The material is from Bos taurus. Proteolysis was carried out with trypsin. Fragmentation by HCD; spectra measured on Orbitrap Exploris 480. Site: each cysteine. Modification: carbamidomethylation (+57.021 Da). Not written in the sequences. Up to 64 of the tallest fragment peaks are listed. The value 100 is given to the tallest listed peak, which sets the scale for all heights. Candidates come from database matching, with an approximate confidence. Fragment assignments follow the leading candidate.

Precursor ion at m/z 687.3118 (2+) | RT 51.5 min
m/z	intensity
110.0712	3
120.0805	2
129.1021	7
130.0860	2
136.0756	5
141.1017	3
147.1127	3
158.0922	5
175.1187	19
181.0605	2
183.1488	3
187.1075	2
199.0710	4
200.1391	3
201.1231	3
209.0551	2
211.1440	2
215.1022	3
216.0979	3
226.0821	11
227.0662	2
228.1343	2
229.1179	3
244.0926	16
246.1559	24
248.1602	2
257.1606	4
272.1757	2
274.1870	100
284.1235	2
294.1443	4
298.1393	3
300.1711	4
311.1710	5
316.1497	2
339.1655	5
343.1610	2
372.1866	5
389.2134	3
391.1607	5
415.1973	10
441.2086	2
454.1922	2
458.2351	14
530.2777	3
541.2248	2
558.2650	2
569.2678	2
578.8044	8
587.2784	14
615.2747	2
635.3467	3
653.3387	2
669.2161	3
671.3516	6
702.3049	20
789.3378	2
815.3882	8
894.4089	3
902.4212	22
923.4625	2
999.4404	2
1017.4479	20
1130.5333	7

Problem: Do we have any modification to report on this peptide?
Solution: Modifications to report: none.

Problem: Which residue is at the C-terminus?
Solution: Arginine (R).

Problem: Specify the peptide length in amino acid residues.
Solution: It has 12 residues.

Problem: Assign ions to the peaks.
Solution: y1 +R at 175.1187, y2 +A at 246.1559, y4 +PD at 458.2351, y5 +E at 587.2784, y6 +D at 702.3049, y7 +L at 815.3882, y8 +S at 902.4212, y9 +D at 1017.4479, y10 +L at 1130.5333, b2 +EN at 244.0926, y1-NH3 at 158.0922, y4-NH3 at 441.2086, y5-H2O at 569.2678, y9-H2O at 999.4404, b2-H2O at 226.0821, b2-NH3 at 227.0662, b3-H2O at 339.1655, b4-H2O at 454.1922, b5-H2O at 541.2248, a2 at 216.0979, NL-CO internal at 200.1391, SL internal at 201.1231, NL internal at 228.1343, LD internal at 229.1179, PDA internal at 284.1235, LDS-H2O internal at 298.1393, LDS internal at 316.1497, NLD internal at 343.1610

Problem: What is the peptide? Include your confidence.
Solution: ENLDSLDEPDAR
Assignment confidence: almost certain

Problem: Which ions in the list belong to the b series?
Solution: b2.

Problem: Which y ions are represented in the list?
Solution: y1, y2, y4, y5, y6, y7, y8, y9 and y10.